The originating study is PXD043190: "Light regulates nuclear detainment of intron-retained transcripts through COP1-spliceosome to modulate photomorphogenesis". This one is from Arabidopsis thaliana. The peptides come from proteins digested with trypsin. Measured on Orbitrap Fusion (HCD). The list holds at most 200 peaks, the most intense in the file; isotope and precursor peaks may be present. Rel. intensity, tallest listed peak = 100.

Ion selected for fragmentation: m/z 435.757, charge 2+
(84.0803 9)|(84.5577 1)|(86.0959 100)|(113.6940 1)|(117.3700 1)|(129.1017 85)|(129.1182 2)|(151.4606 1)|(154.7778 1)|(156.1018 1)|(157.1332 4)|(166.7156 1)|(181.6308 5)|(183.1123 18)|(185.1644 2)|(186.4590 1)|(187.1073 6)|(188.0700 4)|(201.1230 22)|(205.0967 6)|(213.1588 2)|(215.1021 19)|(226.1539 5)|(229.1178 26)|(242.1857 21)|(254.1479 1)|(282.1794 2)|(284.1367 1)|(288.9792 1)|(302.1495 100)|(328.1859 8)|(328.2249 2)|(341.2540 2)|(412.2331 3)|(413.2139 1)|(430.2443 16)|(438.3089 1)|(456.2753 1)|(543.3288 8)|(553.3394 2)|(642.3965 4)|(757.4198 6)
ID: LDVLKPW (high, 99%)
Modifications: none
Elemental formula: C43H67N9O10
Explained intensity: 73%
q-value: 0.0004
Observed mass: 869.499 Da
Order taken from the database: none
Peak assignments: 205.0967 (y1) | 302.1495 (y2) | 430.2443 (y3) | 543.3288 (y4) | 642.3965 (y5) | 757.4198 (y6) | 229.1178 (b2) | 328.1859 (b3) | 284.1367 (y2-H2O) | 412.2331 (y3-H2O) | 413.2139 (y3-NH3) | 201.1230 (a2) | 185.1644 (int. VL-CO) | 187.1073 (int. DV-CO) | 213.1588 (int. VL) | 215.1021 (int. DV) | 226.1539 (int. KP) | 242.1857 (int. LK) | 341.2540 (int. VLK) | 438.3089 (int. VLKP) | 84.0803 (immonium K-NH3) | 86.0959 (immonium L/I)